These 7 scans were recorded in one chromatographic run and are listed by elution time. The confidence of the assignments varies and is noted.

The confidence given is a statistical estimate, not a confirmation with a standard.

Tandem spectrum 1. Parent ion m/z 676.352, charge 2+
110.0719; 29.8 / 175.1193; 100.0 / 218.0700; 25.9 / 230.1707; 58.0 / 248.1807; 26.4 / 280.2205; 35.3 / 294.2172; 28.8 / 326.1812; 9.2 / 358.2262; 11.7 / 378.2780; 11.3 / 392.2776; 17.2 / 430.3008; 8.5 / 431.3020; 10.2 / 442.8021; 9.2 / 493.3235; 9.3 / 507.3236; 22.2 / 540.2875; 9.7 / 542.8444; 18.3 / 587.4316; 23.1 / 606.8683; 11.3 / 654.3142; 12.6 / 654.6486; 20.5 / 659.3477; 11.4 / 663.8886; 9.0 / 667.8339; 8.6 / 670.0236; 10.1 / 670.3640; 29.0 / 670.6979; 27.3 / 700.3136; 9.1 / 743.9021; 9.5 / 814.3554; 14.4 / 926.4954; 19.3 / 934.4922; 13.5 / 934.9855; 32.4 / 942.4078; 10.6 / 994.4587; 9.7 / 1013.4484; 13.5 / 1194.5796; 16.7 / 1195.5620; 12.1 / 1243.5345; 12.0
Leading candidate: (tmt)-QLHYYNER
Confidence in the match: very likely, 90%
Also possible: none in contention
Mods: a TMT 6/10/11-plex tag on the N-terminus
Theoretical neutral mass: 1350.6883 Da
Interpreted peaks: y1 (175.1193), tag ion (230.1707), imm H (110.0719), b5 (934.4922), b1 (358.2262), y7 (994.4587), precursor-17^2 (667.8339)

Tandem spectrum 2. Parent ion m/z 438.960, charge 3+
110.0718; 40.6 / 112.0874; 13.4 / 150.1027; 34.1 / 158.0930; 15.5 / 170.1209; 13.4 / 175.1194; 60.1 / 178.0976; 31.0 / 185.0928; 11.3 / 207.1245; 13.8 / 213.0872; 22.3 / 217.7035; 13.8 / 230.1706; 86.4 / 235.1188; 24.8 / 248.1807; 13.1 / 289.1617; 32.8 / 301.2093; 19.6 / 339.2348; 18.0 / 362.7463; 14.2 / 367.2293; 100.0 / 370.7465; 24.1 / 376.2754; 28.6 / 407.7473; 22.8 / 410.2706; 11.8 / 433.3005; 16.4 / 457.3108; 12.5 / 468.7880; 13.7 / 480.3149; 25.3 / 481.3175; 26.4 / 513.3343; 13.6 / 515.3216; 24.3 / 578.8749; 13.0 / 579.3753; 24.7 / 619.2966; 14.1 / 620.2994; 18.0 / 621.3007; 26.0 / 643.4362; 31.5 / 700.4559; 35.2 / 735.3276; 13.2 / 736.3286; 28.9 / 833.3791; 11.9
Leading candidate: (tmt)-K(tmt)VQVVAGR
Confidence in the match: very likely, 90%
Also possible: none in contention
Mods: a TMT 6/10/11-plex tag on the N-terminus and a TMT 6/10/11-plex tag on K1
Theoretical neutral mass: 1313.8549 Da
Interpreted peaks: tag ion (230.1706), y1 (175.1194), y1-17 (158.0930), imm R-17 (112.0874), b4^2 (457.3108)

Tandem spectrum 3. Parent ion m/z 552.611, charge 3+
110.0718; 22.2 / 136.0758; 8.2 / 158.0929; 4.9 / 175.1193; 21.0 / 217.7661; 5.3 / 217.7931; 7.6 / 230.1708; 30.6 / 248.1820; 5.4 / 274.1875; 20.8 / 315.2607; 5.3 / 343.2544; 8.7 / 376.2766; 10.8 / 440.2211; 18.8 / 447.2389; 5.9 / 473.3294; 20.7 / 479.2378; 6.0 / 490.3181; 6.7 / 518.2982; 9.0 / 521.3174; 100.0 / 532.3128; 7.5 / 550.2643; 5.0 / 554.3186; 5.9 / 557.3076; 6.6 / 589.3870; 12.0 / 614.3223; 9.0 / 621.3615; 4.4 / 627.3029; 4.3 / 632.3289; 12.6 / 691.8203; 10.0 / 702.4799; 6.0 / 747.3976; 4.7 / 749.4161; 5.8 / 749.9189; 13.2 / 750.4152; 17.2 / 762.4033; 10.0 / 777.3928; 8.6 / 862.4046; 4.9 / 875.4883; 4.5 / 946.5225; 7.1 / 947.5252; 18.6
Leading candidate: (tmt)-RFAC(cam)DYGPGEVR
Confidence in the match: near certain, 99%
Also possible: none in contention
Mods: a TMT 6/10/11-plex tag on the N-terminus and carbamidomethylation on C4
Theoretical neutral mass: 1654.8089 Da
Organism: Rattus norvegicus
Interpreted peaks: tag ion (230.1708), y1 (175.1193), y2 (274.1875), b5^2 (440.2211), b10^2 (691.8203), y6 (614.3223), y7 (777.3928), imm Y (136.0758), y5 (557.3076), b7^2 (550.2643), y1-17 (158.0929), b5-17 (862.4046), b9^2 (627.3029)

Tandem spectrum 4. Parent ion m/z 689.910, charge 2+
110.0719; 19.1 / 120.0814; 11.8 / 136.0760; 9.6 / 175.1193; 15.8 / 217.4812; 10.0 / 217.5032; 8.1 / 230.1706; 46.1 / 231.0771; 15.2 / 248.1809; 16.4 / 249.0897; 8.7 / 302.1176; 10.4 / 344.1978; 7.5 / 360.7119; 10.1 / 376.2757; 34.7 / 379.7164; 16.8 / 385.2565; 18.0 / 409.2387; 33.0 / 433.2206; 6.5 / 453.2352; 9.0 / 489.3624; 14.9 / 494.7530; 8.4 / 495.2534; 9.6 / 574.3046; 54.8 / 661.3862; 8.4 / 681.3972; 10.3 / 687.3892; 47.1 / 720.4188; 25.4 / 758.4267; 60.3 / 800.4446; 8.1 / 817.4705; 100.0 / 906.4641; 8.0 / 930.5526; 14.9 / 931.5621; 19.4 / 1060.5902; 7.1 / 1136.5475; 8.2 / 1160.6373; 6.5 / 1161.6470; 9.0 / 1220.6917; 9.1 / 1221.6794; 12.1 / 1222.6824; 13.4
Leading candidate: (tmt)-TFNSPNLK(tmt)
Confidence in the match: very likely, 90%
Also possible: none in contention
Mods: a TMT 6/10/11-plex tag on the N-terminus and a TMT 6/10/11-plex tag on K8
Theoretical neutral mass: 1377.8022 Da
Interpreted peaks: tag ion (230.1706), y1 (376.2757), y2 (489.3624), imm F (120.0814), precursor-17^2 (681.3972)
Probably mixed in: (tmt)-AASDIAM(ox)TELPPTHPIR, 3+, precursor 689.04. Ions: y1 (175.1193), y3 (385.2565), b4 (574.3046), b5 (687.3892), y6 (720.4188), b6 (758.4267), y7 (817.4705), y8 (930.5526), y10 (1160.6373)

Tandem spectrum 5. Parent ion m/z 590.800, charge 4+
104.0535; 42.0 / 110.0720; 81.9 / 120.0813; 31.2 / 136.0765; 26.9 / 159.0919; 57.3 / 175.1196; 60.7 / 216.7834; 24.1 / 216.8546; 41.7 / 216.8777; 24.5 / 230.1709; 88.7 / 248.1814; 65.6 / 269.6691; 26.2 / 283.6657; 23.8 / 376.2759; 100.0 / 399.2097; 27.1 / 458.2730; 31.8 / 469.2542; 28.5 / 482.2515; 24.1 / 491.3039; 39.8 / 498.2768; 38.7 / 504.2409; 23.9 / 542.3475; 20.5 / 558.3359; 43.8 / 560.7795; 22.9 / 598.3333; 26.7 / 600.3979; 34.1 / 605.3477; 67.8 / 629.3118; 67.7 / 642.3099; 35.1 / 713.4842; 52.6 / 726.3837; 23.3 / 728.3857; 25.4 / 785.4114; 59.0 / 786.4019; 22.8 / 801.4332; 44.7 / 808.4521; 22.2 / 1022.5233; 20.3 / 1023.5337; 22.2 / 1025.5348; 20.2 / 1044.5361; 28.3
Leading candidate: (ac)-MDIRPNHTIYINNMNDK(tmt)
Confidence in the match: very likely, 90%
Also possible: none in contention
Mods: acetylation on the N-terminus and a TMT 6/10/11-plex tag on K17
Theoretical neutral mass: 2359.1616 Da
Interpreted peaks: y1 (376.2759), tag ion (230.1709), imm H (110.0720), y3 (605.3477), imm M (104.0535), y2 (491.3039), b10^2 (642.3099), imm Y (136.0765), b8^2 (504.2409), b9^2 (560.7795)

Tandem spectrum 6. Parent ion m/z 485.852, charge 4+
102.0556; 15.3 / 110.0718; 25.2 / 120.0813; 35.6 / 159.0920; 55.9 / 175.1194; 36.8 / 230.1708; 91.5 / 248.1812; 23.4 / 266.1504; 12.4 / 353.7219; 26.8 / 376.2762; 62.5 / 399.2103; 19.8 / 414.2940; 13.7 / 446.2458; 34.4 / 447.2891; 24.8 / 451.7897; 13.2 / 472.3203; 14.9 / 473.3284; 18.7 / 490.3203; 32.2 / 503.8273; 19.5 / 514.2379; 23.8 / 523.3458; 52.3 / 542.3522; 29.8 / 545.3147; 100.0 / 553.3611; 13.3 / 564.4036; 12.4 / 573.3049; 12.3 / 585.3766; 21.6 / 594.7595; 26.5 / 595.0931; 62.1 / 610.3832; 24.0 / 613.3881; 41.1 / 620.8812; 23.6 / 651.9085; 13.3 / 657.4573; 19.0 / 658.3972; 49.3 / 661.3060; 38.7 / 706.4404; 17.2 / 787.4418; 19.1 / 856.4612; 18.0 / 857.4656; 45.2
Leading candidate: (tmt)-K(tmt)LILK(tmt)PAIK(tmt)
Confidence in the match: very likely, 90%
Also possible: none in contention
Mods: a TMT 6/10/11-plex tag on the N-terminus, a TMT 6/10/11-plex tag on K1, a TMT 6/10/11-plex tag on K5 and a TMT 6/10/11-plex tag on K9
Theoretical neutral mass: 1939.3733 Da
Organism: Rattus norvegicus
Interpreted peaks: tag ion (230.1708), y1 (376.2762), y4 (657.4573), y7^3 (414.2940), y6^2 (564.4036)

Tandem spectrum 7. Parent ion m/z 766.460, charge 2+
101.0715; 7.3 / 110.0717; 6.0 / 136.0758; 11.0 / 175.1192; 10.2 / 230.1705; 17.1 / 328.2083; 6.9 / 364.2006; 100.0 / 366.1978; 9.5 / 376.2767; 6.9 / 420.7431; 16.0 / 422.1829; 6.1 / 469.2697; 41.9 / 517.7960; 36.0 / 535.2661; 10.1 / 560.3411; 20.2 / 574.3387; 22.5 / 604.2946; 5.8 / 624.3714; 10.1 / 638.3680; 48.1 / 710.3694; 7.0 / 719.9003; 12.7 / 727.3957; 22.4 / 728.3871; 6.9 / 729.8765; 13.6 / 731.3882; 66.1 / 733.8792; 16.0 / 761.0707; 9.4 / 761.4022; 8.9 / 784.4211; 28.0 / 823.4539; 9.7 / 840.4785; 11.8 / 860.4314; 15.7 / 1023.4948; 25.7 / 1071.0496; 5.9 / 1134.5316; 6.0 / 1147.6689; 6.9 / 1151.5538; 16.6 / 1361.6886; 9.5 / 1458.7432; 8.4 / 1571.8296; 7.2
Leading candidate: (tmt)-EEVQQLLSK(tmt)
Confidence in the match: toss-up, 55%
Also possible: (tmt)-DLIRRLIC(cam)SR with an M+1 precursor, long shot, 10%
The fragments do not clearly separate these candidates.
Interpreted peaks, taking the likeliest candidate: tag ion (230.1705), imm Q (101.0715), y1 (376.2767)

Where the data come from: Sample species: Rattus norvegicus. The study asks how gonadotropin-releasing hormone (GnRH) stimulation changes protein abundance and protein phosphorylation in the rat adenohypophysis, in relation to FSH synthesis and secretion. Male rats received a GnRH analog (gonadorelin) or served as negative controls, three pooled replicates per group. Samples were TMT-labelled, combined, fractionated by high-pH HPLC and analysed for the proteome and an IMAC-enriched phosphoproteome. Sample conditions: material: adenohypophysis; multiplexed conditions: negative control and GnRH (gonadorelin) treated. The protease here was trypsin. The spectra come from Q Exactive HF, and fragmentation was by HCD.